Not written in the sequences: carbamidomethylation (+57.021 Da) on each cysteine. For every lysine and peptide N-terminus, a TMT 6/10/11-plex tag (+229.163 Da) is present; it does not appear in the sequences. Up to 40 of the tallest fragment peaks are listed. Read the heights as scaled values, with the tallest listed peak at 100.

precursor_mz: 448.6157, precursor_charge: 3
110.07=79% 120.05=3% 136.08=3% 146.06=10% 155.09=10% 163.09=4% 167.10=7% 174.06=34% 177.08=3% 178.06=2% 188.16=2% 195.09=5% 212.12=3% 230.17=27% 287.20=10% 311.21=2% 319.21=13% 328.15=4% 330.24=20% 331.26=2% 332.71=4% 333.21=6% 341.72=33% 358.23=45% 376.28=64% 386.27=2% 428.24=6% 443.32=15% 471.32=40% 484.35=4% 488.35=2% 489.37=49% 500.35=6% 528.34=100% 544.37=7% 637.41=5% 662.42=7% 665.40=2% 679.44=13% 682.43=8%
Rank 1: GALGHW(+3.99)IK, probability 0.70 / GALGHW(+3.99)LK, probability 0.15
Neutral mass: 1342.825 Da
Annotated peaks for the leading candidate: b4 = 528.34, H immonium = 110.07, y1 = 376.28, y2 = 489.37, b2 = 358.23, b3 = 471.32, cleaved tag = 230.17, a2 = 330.24, a3 = 443.32, y3 = 679.44, b1 = 287.20, y3-NH3 = 662.42, internal GH-CO = 167.10, a4 = 500.35, b5++ = 333.21, b6++ = 428.24, a5 = 637.41, internal GH = 195.09, internal HW(+3.99) = 328.15, b5 = 665.40

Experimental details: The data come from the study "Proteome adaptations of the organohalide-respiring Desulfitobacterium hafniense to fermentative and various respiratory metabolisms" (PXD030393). Source species: Desulfitobacterium hafniense DCB-2. The peptides result from digestion with trypsin. Spectra were acquired by HCD fragmentation; the instrument was Orbitrap Fusion Lumos.